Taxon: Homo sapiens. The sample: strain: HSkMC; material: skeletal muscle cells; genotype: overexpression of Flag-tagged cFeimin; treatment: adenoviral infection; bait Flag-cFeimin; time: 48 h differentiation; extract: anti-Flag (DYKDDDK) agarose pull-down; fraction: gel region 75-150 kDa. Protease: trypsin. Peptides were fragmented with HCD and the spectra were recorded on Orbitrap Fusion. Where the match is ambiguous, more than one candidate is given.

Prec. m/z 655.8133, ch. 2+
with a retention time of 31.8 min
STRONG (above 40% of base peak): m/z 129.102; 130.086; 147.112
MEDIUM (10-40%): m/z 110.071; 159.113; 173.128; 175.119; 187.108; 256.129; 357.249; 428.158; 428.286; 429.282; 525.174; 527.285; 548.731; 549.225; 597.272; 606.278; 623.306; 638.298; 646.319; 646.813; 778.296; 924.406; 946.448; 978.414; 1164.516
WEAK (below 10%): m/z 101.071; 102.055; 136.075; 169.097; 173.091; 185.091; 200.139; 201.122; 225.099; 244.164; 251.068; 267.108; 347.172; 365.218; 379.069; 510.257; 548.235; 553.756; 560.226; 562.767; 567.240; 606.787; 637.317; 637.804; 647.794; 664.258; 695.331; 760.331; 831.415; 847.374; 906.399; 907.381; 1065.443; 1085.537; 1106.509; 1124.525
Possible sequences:
1. VSSINDKSDW[+31.9898]K, probability 0.90
Modified residues: dioxidation on W10
Formula: C55H87N15O22
Mass error: -2.3 ppm
Explained intensity: 54%
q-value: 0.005
Source protein: Unconventional myosin-Ic (MYO1C, O00159)
Precursor neutral mass: 1309.612 Da
Fragment annotation:
mz,ion
147.112,y1 +K
567.240,y4 +SDW[+31.9898]
695.331,y5 +K
924.406,y7 +ND
1124.525,y9 +SI
562.767,y9++
606.278,y10++ +S
187.108,b2 +VS
831.415,b8
946.448,b9 +D
1164.516,b10 +W[+31.9898]
129.102,y1-H2O
130.086,y1-NH3
347.172,y2-H2O
549.225,y4-H2O
906.399,y7-H2O
907.381,y7-NH3
1106.509,y9-H2O
553.756,y9-H2O++
597.272,y10-H2O++
169.097,b2-H2O
256.129,b3-H2O
159.113,a2
646.813,p-H2O++
173.128,SI-CO internal
201.122,SI internal